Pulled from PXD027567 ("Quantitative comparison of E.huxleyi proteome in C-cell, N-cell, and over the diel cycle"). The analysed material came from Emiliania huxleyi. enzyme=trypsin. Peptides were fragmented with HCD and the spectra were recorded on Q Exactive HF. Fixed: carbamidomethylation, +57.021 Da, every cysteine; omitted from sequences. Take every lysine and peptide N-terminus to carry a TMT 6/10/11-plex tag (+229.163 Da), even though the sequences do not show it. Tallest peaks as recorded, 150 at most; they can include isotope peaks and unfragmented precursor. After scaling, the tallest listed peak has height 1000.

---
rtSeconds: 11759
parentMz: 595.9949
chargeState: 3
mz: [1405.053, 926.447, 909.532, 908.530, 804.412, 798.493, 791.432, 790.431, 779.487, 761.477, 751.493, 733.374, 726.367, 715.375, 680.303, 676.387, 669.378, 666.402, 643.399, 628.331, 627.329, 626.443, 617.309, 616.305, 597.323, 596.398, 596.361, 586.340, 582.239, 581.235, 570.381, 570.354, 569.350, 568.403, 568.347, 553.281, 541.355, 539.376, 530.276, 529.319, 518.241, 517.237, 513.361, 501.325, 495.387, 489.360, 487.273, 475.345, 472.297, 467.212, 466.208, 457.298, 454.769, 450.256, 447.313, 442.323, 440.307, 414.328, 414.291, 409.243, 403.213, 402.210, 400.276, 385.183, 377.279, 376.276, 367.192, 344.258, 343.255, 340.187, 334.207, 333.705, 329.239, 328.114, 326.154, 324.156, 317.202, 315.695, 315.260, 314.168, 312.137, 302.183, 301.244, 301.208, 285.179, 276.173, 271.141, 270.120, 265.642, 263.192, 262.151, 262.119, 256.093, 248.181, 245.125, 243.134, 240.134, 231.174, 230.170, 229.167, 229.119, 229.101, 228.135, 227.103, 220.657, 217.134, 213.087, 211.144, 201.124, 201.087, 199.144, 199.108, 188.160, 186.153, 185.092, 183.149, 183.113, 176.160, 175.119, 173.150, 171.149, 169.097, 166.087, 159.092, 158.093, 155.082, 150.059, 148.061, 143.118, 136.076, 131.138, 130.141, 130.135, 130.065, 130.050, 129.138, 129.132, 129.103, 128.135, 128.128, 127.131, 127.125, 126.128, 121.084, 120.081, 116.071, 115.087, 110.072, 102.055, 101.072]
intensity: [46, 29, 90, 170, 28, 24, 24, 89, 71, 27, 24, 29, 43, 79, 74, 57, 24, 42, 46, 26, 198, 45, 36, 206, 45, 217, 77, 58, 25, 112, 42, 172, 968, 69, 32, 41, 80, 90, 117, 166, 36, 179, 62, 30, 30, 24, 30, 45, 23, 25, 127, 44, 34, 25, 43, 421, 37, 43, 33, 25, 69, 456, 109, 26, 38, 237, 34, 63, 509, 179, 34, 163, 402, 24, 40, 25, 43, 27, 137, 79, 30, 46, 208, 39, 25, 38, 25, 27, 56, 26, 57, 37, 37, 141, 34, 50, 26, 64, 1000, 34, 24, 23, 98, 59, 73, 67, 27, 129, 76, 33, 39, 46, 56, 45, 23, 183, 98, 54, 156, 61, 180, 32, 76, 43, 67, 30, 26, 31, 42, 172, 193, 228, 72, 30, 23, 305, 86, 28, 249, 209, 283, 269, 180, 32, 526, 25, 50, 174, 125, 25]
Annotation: y1 (175.119), y2 (262.151), y4 (466.208), y5 (581.235), y6 (680.303), b1 (343.255), b2 (440.307), b3 (569.350), b4 (666.402), b5 (779.487), b6 (908.530), y1-NH3 (158.093), y2-NH3 (245.125), y4-CH4SO (402.210), y5-CH4SO (517.237), y6-CH4SO (616.305), y7-CH4SO (715.375), b5-H2O (761.477), a1 (315.260), a3 (541.355), a5 (751.493), internal PEP (324.156), internal EPL (340.187), imm E (102.055), cleaved tag (230.170), reporter ion (126.128), reporter ion (127.125), reporter ion (127.131), reporter ion (128.128), reporter ion (128.135), reporter ion (129.132), reporter ion (129.138), reporter ion (130.135), reporter ion (130.141), reporter ion (131.138), cleaved tag M+1 (231.174), b1 M+1 (344.258), y4-CH4SO M+1 (403.213), y4 M+1 (467.212), y5-CH4SO M+1 (518.241), b3 M+1 (570.354), y5 M+1 (582.239), y6-CH4SO M+1 (617.309), b6 M+1 (909.532)
Sequence: LPEPLEVVVDGM(ox)SR
Match confidence: 99%
Alternative assignments: none found
Share of listed intensity explained: 51% | Bonds covered: 11 of 13 | Protein's organism: Emiliania huxleyi